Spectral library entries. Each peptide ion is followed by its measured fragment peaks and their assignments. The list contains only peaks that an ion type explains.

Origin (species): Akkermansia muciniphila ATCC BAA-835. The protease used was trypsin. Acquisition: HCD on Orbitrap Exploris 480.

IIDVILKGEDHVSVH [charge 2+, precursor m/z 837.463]
441.271 ... 100 [b4+]
156.077 ... 91 [y1+]
879.396 ... 90 [y8+]
1120.575 ... 68 [y10+]
342.199 ... 66 [b3+]
1007.491 ... 61 [y9+]
554.355 ... 52 [b5+]
413.275 ... 35 [a4+]
578.303 ... 32 [y5+]
199.180 ... 32 [a2+]
724.371 ... 32 [y13++]
110.071 ... 29 [Imm-H]
701.391 ... 29 [b13-H2O++]
1332.746 ... 28 [b12+]
328.186 ... 26 [int. IDV]
1518.854 ... 26 [b14+]
617.341 ... 25 [b11++]
828.458 ... 24 [precursor-H2O++]
227.176 ... 24 [b2+]
666.872 ... 24 [b12++]
710.397 ... 23 [b13++]
1447.751 ... 22 [y13+]
255.145 ... 19 [y2+]
1096.625 ... 17 [b10+]
750.925 ... 16 [b14-H2O++]
828.949 ... 14 [precursor-NH3++]
526.359 ... 12 [a5+]
780.920 ... 12 [y14++]
1500.834 ... 11 [b14-H2O+]
989.486 ... 10 [y9-H2O+]
1419.794 ... 9 [b13+]
693.331 ... 9 [y6+]
560.791 ... 8 [y10++]
861.388 ... 7 [y8-H2O+]
667.434 ... 7 [b6+]
822.373 ... 7 [y7+]
Chance of being right: 99%

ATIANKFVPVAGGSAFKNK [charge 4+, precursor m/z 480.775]
879.468 ... 100 [y9+]
538.298 ... 92 [y11++]
169.133 ... 86 [int. VP-CO]
440.237 ... 71 [y9++]
746.419 ... 70 [b7+]
359.201 ... 63 [y11+++]
197.128 ... 49 [int. VP]
808.431 ... 49 [y8+]
129.102 ... 42 [y1-H2O+]
120.081 ... 33 [Imm-F]
145.097 ... 27 [a2+]
404.720 ... 27 [y8++]
268.166 ... 27 [b3-H2O+]
173.092 ... 24 [b2+]
845.484 ... 24 [b8+]
599.349 ... 20 [b6+]
489.773 ... 20 [y10++]
171.113 ... 19 [int. VA]
536.320 ... 18 [y4+]
978.534 ... 17 [y10+]
143.117 ... 17 [int. VA-CO]
728.412 ... 16 [b7-H2O+]
751.406 ... 16 [y7+]
261.155 ... 16 [y2+]
389.249 ... 13 [y3+]
607.354 ... 11 [y5+]
215.139 ... 10 [int. TI]
187.144 ... 9 [int. TI-CO]
862.447 ... 9 [y9-NH3+]
243.144 ... 9 [y2-H2O+]
1075.598 ... 8 [y11+]
529.790 ... 7 [y11-NH3++]
276.171 ... 7 [int. KF]
129.066 ... 7 [int. AG]
694.391 ... 7 [y6+]
657.371 ... 7 [b14++]
Chance of being right: 99%